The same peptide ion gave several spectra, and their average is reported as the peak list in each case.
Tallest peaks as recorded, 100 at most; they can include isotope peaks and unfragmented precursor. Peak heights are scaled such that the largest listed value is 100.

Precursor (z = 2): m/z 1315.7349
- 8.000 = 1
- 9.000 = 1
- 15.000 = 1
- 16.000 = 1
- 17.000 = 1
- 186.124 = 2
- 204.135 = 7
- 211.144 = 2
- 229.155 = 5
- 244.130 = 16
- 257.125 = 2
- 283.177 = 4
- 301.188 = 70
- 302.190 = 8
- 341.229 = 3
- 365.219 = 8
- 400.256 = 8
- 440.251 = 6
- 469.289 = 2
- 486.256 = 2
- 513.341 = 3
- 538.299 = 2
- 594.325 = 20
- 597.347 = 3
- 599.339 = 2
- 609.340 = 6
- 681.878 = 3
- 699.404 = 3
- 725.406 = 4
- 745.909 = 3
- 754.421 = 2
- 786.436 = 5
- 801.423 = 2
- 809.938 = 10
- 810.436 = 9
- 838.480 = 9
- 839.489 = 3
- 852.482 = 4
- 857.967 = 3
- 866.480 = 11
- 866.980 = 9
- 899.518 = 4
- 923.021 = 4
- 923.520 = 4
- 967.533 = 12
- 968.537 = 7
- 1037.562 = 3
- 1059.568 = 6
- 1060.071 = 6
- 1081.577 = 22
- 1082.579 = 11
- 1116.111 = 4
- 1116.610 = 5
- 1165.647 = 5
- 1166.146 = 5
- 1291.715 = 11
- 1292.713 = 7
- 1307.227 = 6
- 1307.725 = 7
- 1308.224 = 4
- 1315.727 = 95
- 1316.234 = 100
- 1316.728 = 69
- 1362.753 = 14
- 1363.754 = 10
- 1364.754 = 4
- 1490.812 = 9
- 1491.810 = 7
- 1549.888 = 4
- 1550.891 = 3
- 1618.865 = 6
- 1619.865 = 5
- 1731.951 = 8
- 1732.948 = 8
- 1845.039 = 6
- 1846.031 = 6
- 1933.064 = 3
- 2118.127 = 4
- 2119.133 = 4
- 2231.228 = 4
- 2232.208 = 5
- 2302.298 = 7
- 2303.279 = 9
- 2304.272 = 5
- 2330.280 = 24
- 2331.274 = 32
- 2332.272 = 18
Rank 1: RAIQQQIENPLAQQILSGELVPGK
Certainty: 0.99
Calculated mass: 2629.4551 Da | Cleavages seen: 17 of 23 | Protein match: Chaperone protein ClpB (clpB, P63284) | Position in protein: 819-842 | Organism: Escherichia coli
Ion assignments:
y2-H2O: 186.124
y2: 204.135
internal PL: 211.144
internal QQ: 257.125
y3-H2O: 283.177
y3: 301.188
y3 M+1: 302.190
b3: 341.229
y4: 400.256
b4: 469.289
y5: 513.341
internal PLAQQ: 538.299
b5: 597.347
b12 2+: 681.878
y7: 699.404
b6: 725.406
b13 2+: 745.909
y8: 786.436
b14-NH3 2+: 801.423
b14 2+: 809.938
b14 2+ M+1: 810.436
b15-NH3 2+: 857.967
b15 2+: 866.480
b15 2+ M+1: 866.980
y9: 899.518
b16 2+: 923.021
b16 2+ M+1: 923.520
b8: 967.533
b8 M+1: 968.537
b19 2+: 1059.568
b19 2+ M+1: 1060.071
b9: 1081.577
b9 M+1: 1082.579
b20 2+: 1116.111
b20 2+ M+1: 1116.610
b21 2+: 1165.647
b21 2+ M+1: 1166.146
b11: 1291.715
b11 M+1: 1292.713
prec-NH3 2+: 1307.227
prec-NH3 2+ M+1: 1307.725
prec-NH3 2+ M+2: 1308.224
prec 2+: 1315.727
prec 2+ M+1: 1316.234
prec 2+ M+2: 1316.728
b12: 1362.753
b12 M+1: 1363.754
b12 M+2: 1364.754
b13: 1490.812
b13 M+1: 1491.810
y15: 1549.888
y15 M+1: 1550.891
b14: 1618.865
b14 M+1: 1619.865
b15: 1731.951
b15 M+1: 1732.948
b16: 1845.039
b16 M+1: 1846.031
b19: 2118.127
b19 M+1: 2119.133
b20: 2231.228
b20 M+1: 2232.208
a21: 2302.298
a21 M+1: 2303.279
a21 M+2: 2304.272
b21: 2330.280
b21 M+1: 2331.274
b21 M+2: 2332.272

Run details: Sample species: Escherichia coli. Acquired with HCD fragmentation.